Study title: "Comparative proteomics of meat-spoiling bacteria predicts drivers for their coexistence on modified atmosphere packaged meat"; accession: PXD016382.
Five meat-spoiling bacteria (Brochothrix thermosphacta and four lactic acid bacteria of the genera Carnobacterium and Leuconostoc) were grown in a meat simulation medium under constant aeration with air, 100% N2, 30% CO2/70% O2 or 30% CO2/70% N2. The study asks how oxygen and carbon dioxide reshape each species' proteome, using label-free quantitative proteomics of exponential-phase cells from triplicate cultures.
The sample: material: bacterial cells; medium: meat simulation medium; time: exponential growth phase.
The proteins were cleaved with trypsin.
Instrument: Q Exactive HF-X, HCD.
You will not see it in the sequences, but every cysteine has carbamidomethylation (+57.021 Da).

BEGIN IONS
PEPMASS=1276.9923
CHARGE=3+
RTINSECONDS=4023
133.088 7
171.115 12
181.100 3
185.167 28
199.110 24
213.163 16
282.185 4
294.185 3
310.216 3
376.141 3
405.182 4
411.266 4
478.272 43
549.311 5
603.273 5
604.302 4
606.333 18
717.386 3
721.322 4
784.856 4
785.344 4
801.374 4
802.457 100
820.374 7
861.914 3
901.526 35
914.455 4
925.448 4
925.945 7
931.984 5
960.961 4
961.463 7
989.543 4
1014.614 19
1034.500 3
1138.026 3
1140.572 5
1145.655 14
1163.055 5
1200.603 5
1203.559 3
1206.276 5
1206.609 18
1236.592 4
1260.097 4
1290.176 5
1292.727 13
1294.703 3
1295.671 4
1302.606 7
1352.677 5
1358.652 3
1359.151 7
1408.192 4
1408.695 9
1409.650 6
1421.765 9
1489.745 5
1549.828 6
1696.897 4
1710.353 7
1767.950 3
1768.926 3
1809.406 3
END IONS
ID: VLPTPM(+15.99)MNIINGGSHSDAPIAFQEFMIVPVGAPSFK, probability 0.45; or VLPTPMM(+15.99)NIINGGSHSDAPIAFQEFMIVPVGAPSFK, probability 0.45
Positional isomers that this scan does not fully resolve.
Source protein: Enolase (eno, A0AAW9JYH5)
Precursor neutral mass: 3827.955 Da
Identified fragments (first sequence): internal-PT-CO 171.115; internal-PT-H2O 181.100; a2 185.167; internal-PT 199.110; b2 213.163; internal-API 282.185; y2 294.185; b3 310.216; internal-PM(+15.99)M 376.141; internal-FQE 405.182; b4 411.266; y4 478.272; y5 549.311; internal-PM(+15.99)MNI 603.273; y6 606.333; y8 802.457; y9 901.526; y18(2+) 989.543; y10 1014.614; b22(2+) 1140.572; y11 1145.655; y34(3+) 1206.276; y34(3+) iso1 1206.609; y12 1292.727; b26(2+) 1408.192; b26(2+) iso1 1408.695; y13 1421.765; y14 1549.828; y15 1696.897; y16 1767.950